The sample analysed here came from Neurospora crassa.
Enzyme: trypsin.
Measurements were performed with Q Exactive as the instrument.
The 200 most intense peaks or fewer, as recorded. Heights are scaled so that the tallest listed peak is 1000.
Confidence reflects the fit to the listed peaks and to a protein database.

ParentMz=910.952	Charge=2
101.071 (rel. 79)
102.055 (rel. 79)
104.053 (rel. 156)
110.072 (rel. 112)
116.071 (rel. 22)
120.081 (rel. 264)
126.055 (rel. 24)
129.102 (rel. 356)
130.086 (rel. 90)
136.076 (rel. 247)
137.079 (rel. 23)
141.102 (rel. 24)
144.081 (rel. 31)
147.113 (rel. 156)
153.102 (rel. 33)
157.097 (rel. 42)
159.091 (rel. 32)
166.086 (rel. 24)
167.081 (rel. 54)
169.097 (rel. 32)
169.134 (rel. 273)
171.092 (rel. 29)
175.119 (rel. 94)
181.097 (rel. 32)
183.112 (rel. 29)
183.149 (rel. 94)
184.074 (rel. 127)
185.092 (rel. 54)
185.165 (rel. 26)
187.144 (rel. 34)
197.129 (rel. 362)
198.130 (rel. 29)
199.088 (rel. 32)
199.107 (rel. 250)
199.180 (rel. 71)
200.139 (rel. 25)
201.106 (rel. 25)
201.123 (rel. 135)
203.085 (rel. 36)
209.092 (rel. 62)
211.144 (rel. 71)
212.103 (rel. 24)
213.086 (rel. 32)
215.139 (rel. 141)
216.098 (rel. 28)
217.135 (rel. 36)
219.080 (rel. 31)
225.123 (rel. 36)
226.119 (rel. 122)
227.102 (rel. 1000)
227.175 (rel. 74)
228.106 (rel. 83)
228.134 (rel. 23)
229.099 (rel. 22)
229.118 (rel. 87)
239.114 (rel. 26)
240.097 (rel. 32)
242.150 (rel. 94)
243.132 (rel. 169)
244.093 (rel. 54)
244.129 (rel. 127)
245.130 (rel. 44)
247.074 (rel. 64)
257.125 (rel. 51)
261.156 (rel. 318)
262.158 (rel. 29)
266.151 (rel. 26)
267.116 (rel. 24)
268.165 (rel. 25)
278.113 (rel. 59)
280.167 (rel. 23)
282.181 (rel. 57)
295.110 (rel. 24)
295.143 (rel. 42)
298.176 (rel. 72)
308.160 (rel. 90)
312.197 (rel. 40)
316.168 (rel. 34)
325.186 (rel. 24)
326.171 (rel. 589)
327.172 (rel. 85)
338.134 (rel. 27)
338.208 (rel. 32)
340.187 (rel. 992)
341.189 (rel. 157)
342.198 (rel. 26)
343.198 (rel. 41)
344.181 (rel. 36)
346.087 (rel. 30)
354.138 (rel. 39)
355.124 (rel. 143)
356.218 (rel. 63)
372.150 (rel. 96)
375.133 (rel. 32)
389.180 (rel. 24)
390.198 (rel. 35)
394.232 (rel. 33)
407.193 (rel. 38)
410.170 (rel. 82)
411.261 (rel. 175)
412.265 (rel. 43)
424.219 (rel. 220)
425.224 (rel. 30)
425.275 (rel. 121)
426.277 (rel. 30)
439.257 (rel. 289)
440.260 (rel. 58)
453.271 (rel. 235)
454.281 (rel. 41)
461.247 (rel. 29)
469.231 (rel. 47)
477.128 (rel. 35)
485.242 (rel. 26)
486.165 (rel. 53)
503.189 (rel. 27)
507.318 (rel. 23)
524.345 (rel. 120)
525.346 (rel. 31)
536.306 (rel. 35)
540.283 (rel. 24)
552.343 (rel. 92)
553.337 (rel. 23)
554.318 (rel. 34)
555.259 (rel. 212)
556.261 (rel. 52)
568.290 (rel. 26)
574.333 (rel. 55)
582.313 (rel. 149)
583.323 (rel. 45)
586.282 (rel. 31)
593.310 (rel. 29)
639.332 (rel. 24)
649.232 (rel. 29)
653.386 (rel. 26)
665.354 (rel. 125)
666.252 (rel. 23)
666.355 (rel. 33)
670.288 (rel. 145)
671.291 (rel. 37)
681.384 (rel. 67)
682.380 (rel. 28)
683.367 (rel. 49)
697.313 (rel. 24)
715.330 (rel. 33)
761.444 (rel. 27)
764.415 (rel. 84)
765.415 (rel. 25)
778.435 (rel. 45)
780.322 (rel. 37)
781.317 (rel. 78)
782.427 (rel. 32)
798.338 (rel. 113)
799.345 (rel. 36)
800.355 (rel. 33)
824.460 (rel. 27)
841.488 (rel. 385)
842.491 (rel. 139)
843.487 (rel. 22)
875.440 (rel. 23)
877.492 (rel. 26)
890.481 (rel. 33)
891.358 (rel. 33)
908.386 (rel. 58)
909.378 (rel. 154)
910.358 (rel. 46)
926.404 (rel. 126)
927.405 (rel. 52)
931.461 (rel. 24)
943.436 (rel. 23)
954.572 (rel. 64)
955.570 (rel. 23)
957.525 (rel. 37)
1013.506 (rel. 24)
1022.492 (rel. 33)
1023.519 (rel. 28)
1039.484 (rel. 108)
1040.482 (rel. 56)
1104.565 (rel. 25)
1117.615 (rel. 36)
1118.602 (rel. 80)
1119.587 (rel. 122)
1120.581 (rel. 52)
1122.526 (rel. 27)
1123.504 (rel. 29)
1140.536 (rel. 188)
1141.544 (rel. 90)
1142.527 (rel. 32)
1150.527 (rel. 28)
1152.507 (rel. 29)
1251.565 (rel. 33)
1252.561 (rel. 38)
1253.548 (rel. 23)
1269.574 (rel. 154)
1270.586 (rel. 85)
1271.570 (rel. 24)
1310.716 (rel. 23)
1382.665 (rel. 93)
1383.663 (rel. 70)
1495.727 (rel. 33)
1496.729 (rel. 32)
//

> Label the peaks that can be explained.
mz,ion
147.113,y1
261.156,y2
424.219,y3
555.259,y4
670.288,y5
798.338,y6
926.404,y7
1039.484,y8
1140.536,y9
1269.574,y10
1382.665,y11
197.129,b2
326.171,b3
439.257,b4
552.343,b5
681.384,b6
782.427,b7
129.102,y1-H2O
130.086,y1-NH3
244.129,y2-NH3
407.193,y3-NH3
781.317,y6-NH3
908.386,y7-H2O
1122.526,y9-H2O
1123.504,y9-NH3
1251.565,y10-H2O
1252.561,y10-NH3
308.160,b3-H2O
764.415,b7-H2O
169.134,a2
298.176,a3
411.261,a4
524.345,a5
653.386,a6
325.186,int(TIQ-H2O)
338.208,int(ELL-H2O)
340.187,int(PEL)
343.198,int(TIQ)
344.181,int(LET)
356.218,int(ELL)
372.150,int(QQD)
375.133,int(QDM)
453.271,int(PELL)
503.189,int(QQDM)
582.313,int(PELLE)
101.071,Q immonium
102.055,E immonium
104.053,M immonium
136.076,Y immonium
137.079,Y immonium 13C
198.130,b2 13C
245.130,y2-NH3 13C
262.158,y2 13C
327.172,b3 13C
341.189,int(PEL) 13C
412.265,a4 13C
425.224,y3 13C
440.260,b4 13C
525.346,a5 13C
556.261,y4 13C
671.291,y5 13C
765.415,b7-H2O 13C
799.345,y6 13C
800.355,y6 13C2
927.405,y7 13C
1040.482,y8 13C
1141.544,y9 13C
1270.586,y10 13C
1383.663,y11 13C

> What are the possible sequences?
#1 VPELLETIQQDMYNK (90%)

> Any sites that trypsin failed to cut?
None were missed.

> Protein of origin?
proline--tRNA ligase (NCU04449, Q7RWB7), residues 435 to 449.

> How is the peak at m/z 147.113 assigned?
Peak at m/z 147.113, assigned y1: the last residue (K), charge 1+.

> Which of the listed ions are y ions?
y1, y2, y3, y4, y5, y6, y7, y8, y9, y10 and y11.